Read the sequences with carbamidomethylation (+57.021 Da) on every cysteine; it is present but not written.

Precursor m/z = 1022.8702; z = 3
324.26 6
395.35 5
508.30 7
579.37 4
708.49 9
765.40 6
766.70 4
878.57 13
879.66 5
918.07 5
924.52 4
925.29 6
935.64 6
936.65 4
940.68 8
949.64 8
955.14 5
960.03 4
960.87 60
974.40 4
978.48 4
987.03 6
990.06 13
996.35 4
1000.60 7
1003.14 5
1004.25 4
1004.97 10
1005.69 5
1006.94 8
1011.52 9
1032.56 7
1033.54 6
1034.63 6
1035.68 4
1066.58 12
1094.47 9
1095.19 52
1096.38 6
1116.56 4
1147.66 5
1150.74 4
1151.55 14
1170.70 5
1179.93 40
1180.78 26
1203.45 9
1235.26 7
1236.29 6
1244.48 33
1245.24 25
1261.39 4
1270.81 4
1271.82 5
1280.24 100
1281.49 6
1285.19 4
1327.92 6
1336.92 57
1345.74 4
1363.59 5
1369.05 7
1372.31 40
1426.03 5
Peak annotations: 1066.58 y19^2+; 1095.19 y20^2+ +G; 1179.93 y22^2+ +GL; 1244.48 y23^2+ +E; 1280.24 y24^2+ +A; 1336.92 y25^2+ +L; 1372.31 y26^2+ +A; 990.06 y28^3+ +SH; 324.26 b3 +VSH; 395.35 b4 +A; 508.30 b5 +L; 579.37 b6 +A; 708.49 b7 +E; 765.40 b8 +G; 878.57 b9 +L; 935.64 b10 +G; 1034.63 b11 +V; 1147.66 b12 +I; 1345.74 b26^2+; 1151.55 y21^2+ or b22-H2O^2+; 879.66 b9 iso1; 936.65 b10 iso1; 1035.68 b11 iso1
Candidates, best first:
1. VSHALAEGLGVIACIGEKLDER(+0.98)EAGITEK (25%)
Neutral mass: 3065.589 Da

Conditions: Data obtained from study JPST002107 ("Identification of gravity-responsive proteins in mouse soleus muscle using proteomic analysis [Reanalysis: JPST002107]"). Taxon: Mus musculus. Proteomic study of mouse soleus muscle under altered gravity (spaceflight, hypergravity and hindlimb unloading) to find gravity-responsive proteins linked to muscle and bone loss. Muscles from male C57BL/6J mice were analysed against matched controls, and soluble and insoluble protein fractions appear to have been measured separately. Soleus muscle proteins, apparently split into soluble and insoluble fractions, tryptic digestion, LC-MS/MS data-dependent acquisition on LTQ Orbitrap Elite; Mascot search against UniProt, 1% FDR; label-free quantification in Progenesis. Proteolytic enzyme: trypsin. Fragmentation by CID; spectra measured on LTQ Orbitrap Elite. Fragments were measured at unit resolution, so match them within 0.5 m/z.